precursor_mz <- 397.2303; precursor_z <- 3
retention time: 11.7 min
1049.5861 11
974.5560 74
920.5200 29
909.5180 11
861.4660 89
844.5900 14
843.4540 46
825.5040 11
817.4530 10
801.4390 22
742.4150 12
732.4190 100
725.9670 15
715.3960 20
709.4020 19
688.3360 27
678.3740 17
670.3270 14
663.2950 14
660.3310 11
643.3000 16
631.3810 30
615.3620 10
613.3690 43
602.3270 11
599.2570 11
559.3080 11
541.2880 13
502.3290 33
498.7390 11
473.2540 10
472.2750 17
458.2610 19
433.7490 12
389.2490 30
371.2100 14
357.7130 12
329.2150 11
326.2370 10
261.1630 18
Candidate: SKIETEIKNK, 99%
Mods: none | Formula: C51H92N14O18 | Cleavages seen: 6 of 9 | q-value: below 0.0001 | Protein match: Calcyclin-binding protein (CACYBP, Q9HB71) | Location: 34-43 | Measured neutral mass: 1188.669 Da | Residues the ladder does not order: S1-K2, K8-K10
Fragment assignments:
1049.5861 11 "n/a"
974.5560 74 "y_8"
920.5200 29 "n/a"
909.5180 11 "n/a"
861.4660 89 "y_7"
844.5900 14 "n/a"
843.4540 46 "y_7-H2O"
825.5040 11 "n/a"
817.4530 10 "n/a"
801.4390 22 "b_7"
742.4150 12 "n/a"
732.4190 100 "y_6"
725.9670 15 "n/a"
715.3960 20 "y_6-NH3"
709.4020 19 "n/a"
688.3360 27 "n/a"
678.3740 17 "n/a"
670.3270 14 "n/a"
663.2950 14 "n/a"
660.3310 11 "n/a"
643.3000 16 "n/a"
631.3810 30 "y_5"
615.3620 10 "n/a"
613.3690 43 "y_5-H2O"
602.3270 11 "n/a"
599.2570 11 "n/a"
559.3080 11 "b_5"
541.2880 13 "b_5-H2O"
502.3290 33 "y_4"
498.7390 11 "n/a"
473.2540 10 "n/a"
472.2750 17 "internal KIET"
458.2610 19 "b_4"
433.7490 12 "n/a"
389.2490 30 "y_3"
371.2100 14 "n/a"
357.7130 12 "y_6-H2O++"
329.2150 11 "b_3"
326.2370 10 "n/a"
261.1630 18 "n/a"

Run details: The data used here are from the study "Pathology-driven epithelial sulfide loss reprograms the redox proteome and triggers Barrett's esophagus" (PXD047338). The sample analysed here came from Homo sapiens. The sample was digested using trypsin. MS used: timsTOF Pro 2.